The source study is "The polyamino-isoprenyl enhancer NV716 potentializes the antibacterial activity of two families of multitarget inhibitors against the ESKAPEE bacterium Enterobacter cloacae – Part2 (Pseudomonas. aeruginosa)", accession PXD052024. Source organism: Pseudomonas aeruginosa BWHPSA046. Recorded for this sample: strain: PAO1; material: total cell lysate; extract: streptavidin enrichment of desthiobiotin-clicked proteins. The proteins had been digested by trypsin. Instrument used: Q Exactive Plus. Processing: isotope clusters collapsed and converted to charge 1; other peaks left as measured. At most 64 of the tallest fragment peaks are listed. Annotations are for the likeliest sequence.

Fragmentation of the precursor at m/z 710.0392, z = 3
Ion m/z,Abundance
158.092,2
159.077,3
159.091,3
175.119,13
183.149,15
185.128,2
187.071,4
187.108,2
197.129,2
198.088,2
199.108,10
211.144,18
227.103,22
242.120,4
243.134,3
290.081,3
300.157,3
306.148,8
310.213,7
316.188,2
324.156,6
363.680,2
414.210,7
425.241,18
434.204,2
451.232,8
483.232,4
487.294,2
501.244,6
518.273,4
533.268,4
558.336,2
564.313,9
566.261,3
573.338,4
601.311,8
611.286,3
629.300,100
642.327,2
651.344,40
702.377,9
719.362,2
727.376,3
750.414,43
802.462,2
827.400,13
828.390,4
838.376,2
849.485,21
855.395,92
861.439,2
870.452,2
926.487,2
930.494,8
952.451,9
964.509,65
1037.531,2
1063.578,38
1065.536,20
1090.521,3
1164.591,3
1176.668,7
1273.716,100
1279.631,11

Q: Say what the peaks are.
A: y1 +R at 175.119, y3 +FE at 451.232, y4 +L at 564.313, y5 +S at 651.344, y6 +V at 750.414, y7 +V at 849.485, y7^2 at 425.241, y8 +D at 964.509, y9 +V at 1063.578, y10 +L at 1176.668, y11 +P at 1273.716, b4 at 414.210, b5 +S at 501.244, b6 +Q at 629.300, b7^2 +P at 363.680, b8 +E at 855.395, b9 +P at 952.451, b10 +L at 1065.536, b10^2 at 533.268, b11 +V at 1164.591, b12 +D at 1279.631, y1-NH3 at 158.092, y3-NH3 at 434.204, b5-H2O at 483.232, b5-H2O^2 at 242.120, b6-H2O at 611.286, b6-H2O^2 at 306.148, b8-NH3 at 838.376, a8 at 827.400, a10 at 1037.531, int. AS at 159.077, int. PL-CO at 183.149, int. DA at 187.071, int. VS at 187.108, int. PE-CO at 199.108, int. PL at 211.144, int. PE at 227.103, int. PLV at 310.213, int. PEP at 324.156

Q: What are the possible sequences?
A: RDAASQPEPLVDVVSLFER
P(correct): 0.99
Other possibilities: none

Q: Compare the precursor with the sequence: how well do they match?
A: Calculation gives m/z 710.0393, hence an error of -0.1 ppm.